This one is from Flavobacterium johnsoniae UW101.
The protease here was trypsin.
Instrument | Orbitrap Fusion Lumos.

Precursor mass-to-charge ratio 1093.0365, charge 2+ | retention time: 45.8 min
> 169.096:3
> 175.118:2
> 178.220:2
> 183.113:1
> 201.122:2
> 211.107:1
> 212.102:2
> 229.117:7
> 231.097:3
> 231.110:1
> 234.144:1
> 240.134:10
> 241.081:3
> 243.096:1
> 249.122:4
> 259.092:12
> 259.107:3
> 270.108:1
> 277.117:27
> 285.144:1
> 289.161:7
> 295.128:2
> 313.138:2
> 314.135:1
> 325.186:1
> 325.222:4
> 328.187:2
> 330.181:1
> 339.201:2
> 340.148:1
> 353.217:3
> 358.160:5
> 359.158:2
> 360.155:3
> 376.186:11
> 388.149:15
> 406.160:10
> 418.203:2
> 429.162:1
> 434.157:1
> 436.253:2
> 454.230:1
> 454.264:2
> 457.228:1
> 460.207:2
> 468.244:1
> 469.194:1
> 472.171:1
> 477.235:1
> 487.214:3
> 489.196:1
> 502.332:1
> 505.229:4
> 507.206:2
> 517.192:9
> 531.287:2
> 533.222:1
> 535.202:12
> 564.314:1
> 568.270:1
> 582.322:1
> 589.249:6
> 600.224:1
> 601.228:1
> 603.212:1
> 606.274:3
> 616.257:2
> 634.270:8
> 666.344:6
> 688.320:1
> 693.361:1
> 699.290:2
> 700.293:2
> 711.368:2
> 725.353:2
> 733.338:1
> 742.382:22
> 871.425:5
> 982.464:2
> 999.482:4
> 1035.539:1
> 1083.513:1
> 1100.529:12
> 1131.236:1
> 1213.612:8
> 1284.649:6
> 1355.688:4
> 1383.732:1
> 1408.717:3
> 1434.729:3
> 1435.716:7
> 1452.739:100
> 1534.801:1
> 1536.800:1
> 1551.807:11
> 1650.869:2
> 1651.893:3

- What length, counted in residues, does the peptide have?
  Its length is 19 residues.

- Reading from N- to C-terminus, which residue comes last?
  R, arginine.

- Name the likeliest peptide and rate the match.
  EEFEVVPAALTQEPNIENR
P(correct): 99%

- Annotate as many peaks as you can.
  m/z 175.118: y1
m/z 289.161: y2
m/z 418.203: y3
m/z 531.287: y4
m/z 742.382: y6
m/z 871.425: y7
m/z 999.482: y8
m/z 1100.529: y9
m/z 1213.612: y10
m/z 1284.649: y11
m/z 1355.688: y12
m/z 1452.739: y13
m/z 1551.807: y14
m/z 1650.869: y15
m/z 259.092: b2
m/z 406.160: b3
m/z 535.202: b4
m/z 634.270: b5
m/z 733.338: b6
m/z 725.353: y6-17
m/z 982.464: y8-17
m/z 1434.729: y13-18
m/z 1435.716: y13-17
m/z 241.081: b2-18
m/z 388.149: b3-18
m/z 517.192: b4-18
m/z 616.257: b5-18
m/z 231.097: a2
m/z 507.206: a4
m/z 606.274: a5
m/z 169.096: internal PA
m/z 201.122: internal EV-28
m/z 211.107: internal EV-18
m/z 212.102: internal PN
m/z 229.117: internal EV
m/z 240.134: internal PAA
m/z 249.122: internal EF-28
m/z 259.107: internal EF-18
m/z 277.117: internal EF
m/z 325.186: internal PNI
m/z 328.187: internal EVV
m/z 339.201: internal VPAA
m/z 353.217: internal PAAL
m/z 376.186: internal FEV
m/z 454.230: internal EPNI
m/z 454.264: internal PAALT
m/z 505.229: internal EFEV
m/z 568.270: internal PNIEN
m/z 582.322: internal PAALTQ

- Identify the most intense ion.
  m/z 1452.739 is assigned as y13, that is, the last 13 residues (PAALTQEPNIENR), charge 1+.